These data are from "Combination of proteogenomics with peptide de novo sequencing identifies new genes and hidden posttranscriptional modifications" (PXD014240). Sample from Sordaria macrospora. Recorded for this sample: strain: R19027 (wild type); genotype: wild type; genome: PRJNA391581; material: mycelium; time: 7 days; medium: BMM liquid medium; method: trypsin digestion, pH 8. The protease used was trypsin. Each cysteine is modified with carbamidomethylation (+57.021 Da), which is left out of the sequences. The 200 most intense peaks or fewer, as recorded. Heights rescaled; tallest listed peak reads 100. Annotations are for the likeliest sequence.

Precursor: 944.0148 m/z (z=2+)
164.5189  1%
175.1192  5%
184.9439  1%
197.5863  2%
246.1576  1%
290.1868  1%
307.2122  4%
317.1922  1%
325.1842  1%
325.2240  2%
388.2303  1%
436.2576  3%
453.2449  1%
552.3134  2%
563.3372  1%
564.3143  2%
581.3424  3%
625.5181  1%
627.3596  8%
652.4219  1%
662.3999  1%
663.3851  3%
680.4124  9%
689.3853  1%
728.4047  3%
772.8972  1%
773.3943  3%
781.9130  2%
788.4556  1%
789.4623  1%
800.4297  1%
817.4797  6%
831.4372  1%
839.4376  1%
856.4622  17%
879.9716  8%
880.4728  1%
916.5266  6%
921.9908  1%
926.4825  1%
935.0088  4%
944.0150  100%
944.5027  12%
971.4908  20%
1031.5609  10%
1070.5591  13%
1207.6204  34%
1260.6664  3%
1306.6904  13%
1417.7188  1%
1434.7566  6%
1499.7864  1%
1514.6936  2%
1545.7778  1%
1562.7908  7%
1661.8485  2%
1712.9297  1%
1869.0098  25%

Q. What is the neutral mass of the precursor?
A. Using (m/z − 1.00728) × 2, the mass is 1886.015 Da.

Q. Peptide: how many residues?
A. A total of 18 residues.

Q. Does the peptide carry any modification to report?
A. No modifications to list.

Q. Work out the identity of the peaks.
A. 175.12 [y1] | 246.16 [y2] | 317.19 [y3] | 388.23 [y4] | 627.36 [y7] | 728.40 [y8] | 856.46 [y9] | 971.49 [y10] | 1070.56 [y11] | 1207.62 [y12] | 1306.69 [y13] | 1434.76 [y14] | 1562.79 [y15] | 781.91 [y15 2+] | 1661.85 [y16] | 831.44 [y16 2+] | 879.97 [y17 2+] | 325.22 [b3] | 581.34 [b5] | 680.41 [b6] | 817.48 [b7] | 916.53 [b8] | 1031.56 [b9] | 1260.67 [b11] | 1499.79 [b14] | 1712.93 [b17] | 839.44 [y9-NH3] | 1417.72 [y14-NH3] | 1545.78 [y15-NH3] | 772.90 [y15-H2O 2+] | 773.39 [y15-NH3 2+] | 307.21 [b3-H2O] | 436.26 [b4-NH3] | 563.34 [b5-H2O] | 564.31 [b5-NH3] | 662.40 [b6-H2O] | 663.39 [b6-NH3] | 800.43 [b7-NH3] | 935.01 [p-H2O 2+] | 944.02 [p 2+] | 453.24 [int(PVQQ)] | 552.31 [int(PVQQV)] | 880.47 [y17 2+ isotope]

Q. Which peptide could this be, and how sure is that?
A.
  KPVQQVHVDQTPAAAAAR (0.99)

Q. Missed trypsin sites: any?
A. There are none.

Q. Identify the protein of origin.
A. GA4 desaturase (SMACR_01528, A0A8S8ZZE0), residues 178 to 195.